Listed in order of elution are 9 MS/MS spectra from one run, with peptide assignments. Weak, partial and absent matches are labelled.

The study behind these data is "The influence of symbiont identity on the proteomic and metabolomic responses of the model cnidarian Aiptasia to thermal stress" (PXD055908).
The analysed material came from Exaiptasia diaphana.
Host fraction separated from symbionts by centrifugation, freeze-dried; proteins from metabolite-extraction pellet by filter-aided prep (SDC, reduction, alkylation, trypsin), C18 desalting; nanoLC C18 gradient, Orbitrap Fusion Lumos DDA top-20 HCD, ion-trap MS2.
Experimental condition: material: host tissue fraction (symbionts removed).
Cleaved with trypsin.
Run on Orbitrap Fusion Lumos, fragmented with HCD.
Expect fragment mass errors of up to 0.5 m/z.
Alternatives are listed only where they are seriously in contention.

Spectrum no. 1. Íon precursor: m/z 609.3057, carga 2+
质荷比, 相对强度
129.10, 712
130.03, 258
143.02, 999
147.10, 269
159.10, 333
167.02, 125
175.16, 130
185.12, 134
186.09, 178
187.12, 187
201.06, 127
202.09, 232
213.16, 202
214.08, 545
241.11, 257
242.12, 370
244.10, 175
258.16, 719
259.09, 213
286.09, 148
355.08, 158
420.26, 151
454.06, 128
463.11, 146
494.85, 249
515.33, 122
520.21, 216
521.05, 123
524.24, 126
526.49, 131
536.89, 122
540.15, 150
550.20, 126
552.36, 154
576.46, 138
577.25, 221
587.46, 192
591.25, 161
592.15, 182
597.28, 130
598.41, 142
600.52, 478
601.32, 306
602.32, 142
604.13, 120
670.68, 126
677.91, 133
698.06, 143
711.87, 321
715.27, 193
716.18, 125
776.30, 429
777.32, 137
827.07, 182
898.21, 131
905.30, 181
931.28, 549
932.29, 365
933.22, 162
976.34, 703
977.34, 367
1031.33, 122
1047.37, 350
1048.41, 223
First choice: unknown

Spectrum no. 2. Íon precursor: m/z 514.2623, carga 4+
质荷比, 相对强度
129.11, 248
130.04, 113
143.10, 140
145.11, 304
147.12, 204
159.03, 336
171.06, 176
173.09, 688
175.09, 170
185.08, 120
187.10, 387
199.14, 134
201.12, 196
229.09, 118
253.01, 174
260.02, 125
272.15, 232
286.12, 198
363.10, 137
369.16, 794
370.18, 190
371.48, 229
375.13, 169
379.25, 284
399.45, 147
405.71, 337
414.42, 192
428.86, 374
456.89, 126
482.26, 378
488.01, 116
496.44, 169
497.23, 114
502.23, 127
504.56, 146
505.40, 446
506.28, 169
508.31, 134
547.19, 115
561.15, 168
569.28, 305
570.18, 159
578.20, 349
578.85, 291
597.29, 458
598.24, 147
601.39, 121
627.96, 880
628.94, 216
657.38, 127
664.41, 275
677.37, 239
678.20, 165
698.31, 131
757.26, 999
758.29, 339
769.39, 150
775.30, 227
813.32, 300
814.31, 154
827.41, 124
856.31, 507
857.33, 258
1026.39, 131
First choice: no confident match

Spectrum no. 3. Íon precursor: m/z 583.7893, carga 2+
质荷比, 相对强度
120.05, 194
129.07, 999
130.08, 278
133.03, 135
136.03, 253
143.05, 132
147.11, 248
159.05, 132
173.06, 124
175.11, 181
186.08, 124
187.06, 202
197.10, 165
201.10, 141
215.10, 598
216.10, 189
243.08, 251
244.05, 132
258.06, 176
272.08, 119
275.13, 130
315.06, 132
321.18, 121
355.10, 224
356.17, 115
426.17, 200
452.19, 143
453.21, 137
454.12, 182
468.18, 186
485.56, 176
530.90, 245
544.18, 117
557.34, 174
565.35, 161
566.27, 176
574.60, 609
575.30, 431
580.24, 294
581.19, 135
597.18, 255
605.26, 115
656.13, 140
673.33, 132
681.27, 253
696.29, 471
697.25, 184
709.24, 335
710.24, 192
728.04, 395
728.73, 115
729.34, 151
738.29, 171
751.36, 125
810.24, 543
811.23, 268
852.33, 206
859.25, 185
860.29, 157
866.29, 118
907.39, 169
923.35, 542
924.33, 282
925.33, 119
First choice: QGEGVVEFSSK - strong, 95%
Fragment ions: 147.11 is y1; 321.18 is y3; 468.18 is y4; 597.18 is y5; 696.29 is y6; 852.33 is y8; 186.08 is b2; 315.06 is b3; 129.07 is y1-18; 580.24 is y5-17; 355.10 is b4-17; 454.12 is b5-17; 681.27 is b7-18; 574.60 is parent-18(2+); 120.05 is Imm-F; 581.19 is y5-17 13C; 697.25 is y6 13C

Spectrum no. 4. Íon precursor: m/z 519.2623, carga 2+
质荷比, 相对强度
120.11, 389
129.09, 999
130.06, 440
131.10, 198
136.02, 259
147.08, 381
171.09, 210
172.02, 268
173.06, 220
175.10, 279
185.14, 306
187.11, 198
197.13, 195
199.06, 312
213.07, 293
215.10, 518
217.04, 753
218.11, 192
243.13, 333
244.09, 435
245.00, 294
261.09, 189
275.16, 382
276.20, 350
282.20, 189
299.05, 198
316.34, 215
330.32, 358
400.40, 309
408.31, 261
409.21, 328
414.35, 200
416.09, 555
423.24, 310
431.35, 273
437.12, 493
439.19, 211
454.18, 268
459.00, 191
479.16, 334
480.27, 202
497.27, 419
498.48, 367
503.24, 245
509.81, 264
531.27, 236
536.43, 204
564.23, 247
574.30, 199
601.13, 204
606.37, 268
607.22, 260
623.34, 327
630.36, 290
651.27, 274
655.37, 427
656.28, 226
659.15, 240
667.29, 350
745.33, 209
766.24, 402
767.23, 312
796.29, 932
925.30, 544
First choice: unknown

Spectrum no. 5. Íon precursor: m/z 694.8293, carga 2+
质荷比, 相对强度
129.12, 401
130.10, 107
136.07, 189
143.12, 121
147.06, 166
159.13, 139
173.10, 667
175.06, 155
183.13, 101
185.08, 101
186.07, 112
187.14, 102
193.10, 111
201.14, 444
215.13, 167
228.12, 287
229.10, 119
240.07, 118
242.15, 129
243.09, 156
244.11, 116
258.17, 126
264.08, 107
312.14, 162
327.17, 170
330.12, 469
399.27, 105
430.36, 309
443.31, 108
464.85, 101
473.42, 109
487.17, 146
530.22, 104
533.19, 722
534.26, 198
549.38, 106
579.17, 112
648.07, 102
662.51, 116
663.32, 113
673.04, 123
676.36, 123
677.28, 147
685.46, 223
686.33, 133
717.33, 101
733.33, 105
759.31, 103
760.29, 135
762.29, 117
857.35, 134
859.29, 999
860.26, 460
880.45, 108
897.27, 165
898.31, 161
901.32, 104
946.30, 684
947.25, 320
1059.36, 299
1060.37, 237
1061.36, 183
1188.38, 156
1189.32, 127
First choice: SIELSPNDPTC[Carbamidomethyl]R - very strong, 99%
Fragment ions: 175.06 is y1; 533.19 is y4; 648.07 is y5; 762.29 is y6; 859.29 is y7; 430.36 is y7(2+); 946.30 is y8; 1059.36 is y9; 1188.38 is y10; 201.14 is b2; 330.12 is b3; 443.31 is b4; 530.22 is b5; 183.13 is b2-18; 312.14 is b3-18; 173.10 is a2; 534.26 is y4 13C; 860.26 is y7 13C; 947.25 is y8 13C; 1060.37 is y9 13C; 1189.32 is y10 13C

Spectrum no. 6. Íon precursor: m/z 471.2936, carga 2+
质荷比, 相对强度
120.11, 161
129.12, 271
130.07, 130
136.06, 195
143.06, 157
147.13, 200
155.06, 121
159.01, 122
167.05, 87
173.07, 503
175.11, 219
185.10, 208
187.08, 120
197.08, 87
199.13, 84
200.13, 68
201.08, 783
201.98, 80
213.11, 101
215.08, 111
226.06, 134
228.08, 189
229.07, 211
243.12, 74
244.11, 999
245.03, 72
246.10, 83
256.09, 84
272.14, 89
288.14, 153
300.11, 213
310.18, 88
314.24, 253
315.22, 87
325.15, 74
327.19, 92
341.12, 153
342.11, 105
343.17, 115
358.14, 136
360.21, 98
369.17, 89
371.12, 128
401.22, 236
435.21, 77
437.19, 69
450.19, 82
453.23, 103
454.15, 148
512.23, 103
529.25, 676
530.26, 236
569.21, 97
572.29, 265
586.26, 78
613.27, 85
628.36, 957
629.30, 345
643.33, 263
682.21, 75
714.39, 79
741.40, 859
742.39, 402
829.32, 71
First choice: AEIVQLLR - strong, 95%
Fragment ions: 175.11 is y1; 288.14 is y2; 401.22 is y3; 529.25 is y4; 628.36 is y5; 741.40 is y6; 201.08 is b2; 314.24 is b3; 512.23 is y4-17; 173.07 is a2; 530.26 is y4 13C; 629.30 is y5 13C; 742.39 is y6 13C

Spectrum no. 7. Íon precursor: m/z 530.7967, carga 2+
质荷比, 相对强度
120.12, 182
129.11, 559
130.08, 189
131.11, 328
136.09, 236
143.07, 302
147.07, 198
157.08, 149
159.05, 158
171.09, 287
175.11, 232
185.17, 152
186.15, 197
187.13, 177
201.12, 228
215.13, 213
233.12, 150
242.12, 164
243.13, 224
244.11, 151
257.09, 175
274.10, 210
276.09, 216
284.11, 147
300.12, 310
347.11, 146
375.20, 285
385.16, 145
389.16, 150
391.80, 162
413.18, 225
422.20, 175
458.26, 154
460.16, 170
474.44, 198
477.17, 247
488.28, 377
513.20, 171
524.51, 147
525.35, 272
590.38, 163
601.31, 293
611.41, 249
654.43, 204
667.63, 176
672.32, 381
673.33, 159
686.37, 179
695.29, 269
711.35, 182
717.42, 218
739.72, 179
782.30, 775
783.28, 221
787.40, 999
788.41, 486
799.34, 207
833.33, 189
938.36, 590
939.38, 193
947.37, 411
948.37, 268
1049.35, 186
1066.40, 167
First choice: LC[Carbamidomethyl]DALISIR - strong, 95%
Fragment ions: 175.11 is y1; 375.20 is y3; 488.28 is y4; 601.31 is y5; 672.32 is y6; 787.40 is y7; 947.37 is y8; 474.44 is y8(2+); 274.10 is b2; 389.16 is b3; 460.16 is b4; 686.37 is b6; 157.08 is y1-18; 673.33 is y6 13C; 788.41 is y7 13C; 948.37 is y8 13C

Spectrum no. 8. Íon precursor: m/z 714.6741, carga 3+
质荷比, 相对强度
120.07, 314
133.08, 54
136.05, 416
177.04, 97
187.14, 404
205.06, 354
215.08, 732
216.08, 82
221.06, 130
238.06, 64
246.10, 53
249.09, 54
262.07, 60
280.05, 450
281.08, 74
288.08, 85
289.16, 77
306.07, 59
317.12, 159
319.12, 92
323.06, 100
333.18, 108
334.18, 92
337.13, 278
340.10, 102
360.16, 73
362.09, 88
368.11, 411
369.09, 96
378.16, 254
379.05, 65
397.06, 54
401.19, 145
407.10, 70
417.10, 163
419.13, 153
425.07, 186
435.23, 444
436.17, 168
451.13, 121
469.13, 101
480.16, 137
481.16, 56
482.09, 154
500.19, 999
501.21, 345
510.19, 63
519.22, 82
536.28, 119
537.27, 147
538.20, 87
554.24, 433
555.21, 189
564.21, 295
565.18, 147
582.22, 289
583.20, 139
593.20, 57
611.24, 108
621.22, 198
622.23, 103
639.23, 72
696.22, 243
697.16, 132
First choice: not identified

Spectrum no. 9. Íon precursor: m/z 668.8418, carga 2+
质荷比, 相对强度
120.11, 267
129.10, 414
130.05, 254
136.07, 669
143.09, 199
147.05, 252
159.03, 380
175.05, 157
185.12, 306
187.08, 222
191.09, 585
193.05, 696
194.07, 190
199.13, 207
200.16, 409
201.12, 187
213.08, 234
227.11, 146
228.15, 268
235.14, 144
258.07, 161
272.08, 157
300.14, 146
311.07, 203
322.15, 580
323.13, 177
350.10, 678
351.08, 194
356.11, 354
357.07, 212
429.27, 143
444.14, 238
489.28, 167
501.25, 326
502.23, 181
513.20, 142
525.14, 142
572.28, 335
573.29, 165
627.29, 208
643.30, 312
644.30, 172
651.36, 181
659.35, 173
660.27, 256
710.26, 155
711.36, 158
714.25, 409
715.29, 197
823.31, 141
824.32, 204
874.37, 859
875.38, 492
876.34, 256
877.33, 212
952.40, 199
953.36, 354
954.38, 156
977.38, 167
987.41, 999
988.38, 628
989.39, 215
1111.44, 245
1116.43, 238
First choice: YWLC[Carbamidomethyl]AAAGPSIK - very strong, 99%
Fragment ions: 147.05 is y1; 444.14 is y4; 501.25 is y5; 572.28 is y6; 643.30 is y7; 714.25 is y8; 874.37 is y9; 987.41 is y10; 350.10 is b2; 129.10 is y1-18; 322.15 is a2 or y7(2+); 159.03 is Imm-W; 351.08 is b2 13C; 573.29 is y6 13C; 644.30 is y7 13C; 715.29 is y8 13C; 875.38 is y9 13C; 988.38 is y10 13C